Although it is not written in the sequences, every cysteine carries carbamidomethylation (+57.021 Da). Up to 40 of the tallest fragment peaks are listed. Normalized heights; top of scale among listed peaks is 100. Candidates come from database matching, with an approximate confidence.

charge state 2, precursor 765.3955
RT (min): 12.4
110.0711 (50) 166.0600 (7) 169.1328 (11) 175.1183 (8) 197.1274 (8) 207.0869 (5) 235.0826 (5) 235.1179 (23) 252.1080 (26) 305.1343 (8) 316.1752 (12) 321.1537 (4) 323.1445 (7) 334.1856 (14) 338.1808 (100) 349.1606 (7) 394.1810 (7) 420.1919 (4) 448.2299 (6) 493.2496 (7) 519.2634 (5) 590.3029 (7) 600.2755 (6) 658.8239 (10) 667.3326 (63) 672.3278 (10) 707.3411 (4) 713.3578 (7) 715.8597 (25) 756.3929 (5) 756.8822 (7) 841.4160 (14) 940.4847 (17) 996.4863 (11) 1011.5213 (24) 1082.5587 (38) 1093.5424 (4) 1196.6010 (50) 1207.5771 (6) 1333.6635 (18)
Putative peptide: VPHNAAVQIFDYR
Confidence in the match: confident
Modifications: none | Calculated monoisotopic mass: 1528.7787 Da | Explained intensity: 90% | Backbone bonds with an ion: 11 of 12 | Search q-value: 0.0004 | Source protein: Major vault protein beta (mvpB, P54659) | Organism: Dictyostelium discoideum
Labelled peaks: [(175.12, "y1"), (338.18, "y2"), (600.28, "y4"), (713.36, "y5"), (841.42, "y6"), (940.48, "y7"), (1011.52, "y8"), (1082.56, "y9"), (1196.60, "y10"), (1333.66, "y11"), (667.33, "y11++"), (715.86, "y12++"), (197.13, "b2"), (334.19, "b3"), (448.23, "b4"), (519.26, "b5"), (590.30, "b6"), (321.15, "y2-NH3"), (658.82, "y11-NH3++"), (707.34, "y12-NH3++"), (316.18, "b3-H2O"), (169.13, "a2"), (756.39, "precursor-H2O++"), (756.88, "precursor-NH3++"), (235.12, "internal PH"), (252.11, "internal HN"), (323.14, "internal HNA"), (349.16, "internal PHN"), (394.18, "internal HNAA"), (110.07, "imm H")]

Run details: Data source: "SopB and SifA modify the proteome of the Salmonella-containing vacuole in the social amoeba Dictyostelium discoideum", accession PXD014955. Species listed for the study: Dictyostelium discoideum and Salmonella enterica subsp. enterica serovar Typhimurium str. 14028S. Sample conditions: fraction: gel slice 3. The proteins underwent trypsin digestion. Mass spectrometer: Q Exactive. Fragmentation method: HCD.